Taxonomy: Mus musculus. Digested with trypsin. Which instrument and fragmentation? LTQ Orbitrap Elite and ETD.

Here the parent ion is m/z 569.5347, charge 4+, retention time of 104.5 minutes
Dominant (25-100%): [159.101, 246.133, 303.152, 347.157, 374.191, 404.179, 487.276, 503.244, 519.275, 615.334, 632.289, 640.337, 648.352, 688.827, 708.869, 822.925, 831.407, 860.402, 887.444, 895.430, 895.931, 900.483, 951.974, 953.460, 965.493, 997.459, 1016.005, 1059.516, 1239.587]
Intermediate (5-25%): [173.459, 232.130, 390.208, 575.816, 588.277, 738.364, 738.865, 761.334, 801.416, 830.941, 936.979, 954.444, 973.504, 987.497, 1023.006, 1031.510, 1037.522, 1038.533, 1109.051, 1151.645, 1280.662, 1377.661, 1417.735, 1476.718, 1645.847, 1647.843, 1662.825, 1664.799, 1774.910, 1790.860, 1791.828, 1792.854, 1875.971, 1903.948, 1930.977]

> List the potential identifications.
DVDGVEEVHELHVWQLAGSR, very strong, 99%

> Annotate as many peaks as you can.
z1+ (159.101) | c2+ (232.130) | z2+ (246.133) | z3+ (303.152) | c3+ (347.157) | z4+ (374.191) | y4+ (390.208) | c4+ (404.179) | z5+ (487.276) | c5+ (503.244) | z9++ (519.275) | z10++ (575.816) | z6+ (615.334) | c6+ (632.289) | z11++ (640.337) | c12++ (688.827) | z12++ (708.869) | c13++ (738.364) | c13++ isotope (738.865) | c7+ (761.334) | z7+ (801.416) | z14++ (822.925) | c14++ (831.407) | c8+ (860.402) | z15++ (887.444) | c15++ (895.430) | c15++ isotope (895.931) | z8+ (900.483) | z16++ (936.979) | c16++ (951.974) | z17++ (965.493) | c17++ (987.497) | c9+ (997.459) | c18++ (1016.005) | z18++ (1023.006) | c19++ (1059.516) | c11+ (1239.587) | z12+H+ (1417.735) | z14+H+ (1645.847) | z17+H+ (1930.977)

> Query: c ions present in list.
c2, c3, c4, c5, c6, c7, c8, c9, c11, c12, c13, c14, c15, c16, c17, c18 and c19.